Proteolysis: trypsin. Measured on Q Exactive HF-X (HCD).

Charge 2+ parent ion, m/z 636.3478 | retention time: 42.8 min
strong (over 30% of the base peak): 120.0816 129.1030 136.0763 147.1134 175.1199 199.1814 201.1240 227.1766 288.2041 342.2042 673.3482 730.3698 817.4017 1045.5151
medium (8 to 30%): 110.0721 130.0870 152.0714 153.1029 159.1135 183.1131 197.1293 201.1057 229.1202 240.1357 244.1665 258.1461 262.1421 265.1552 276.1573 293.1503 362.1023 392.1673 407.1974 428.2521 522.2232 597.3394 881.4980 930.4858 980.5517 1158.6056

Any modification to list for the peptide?
Yes, this peptide has carbamidomethylation on C11.

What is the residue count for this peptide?
Its length is 12 residues.

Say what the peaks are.
817.4017,y8
342.2042,b3
199.1814,a2
1045.5151,y10
730.3698,y7
201.1240,internal-IS
227.1766,b2
175.1199,y1
673.3482,y6
930.4858,y9
258.1461,internal-ISG
229.1202,internal-LD
1158.6056,y11
240.1357,internal-ISG-H2O
183.1131,internal-IS-H2O

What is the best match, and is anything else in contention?
ILDISGPALGC[Carbamidomethyl]R [0.99]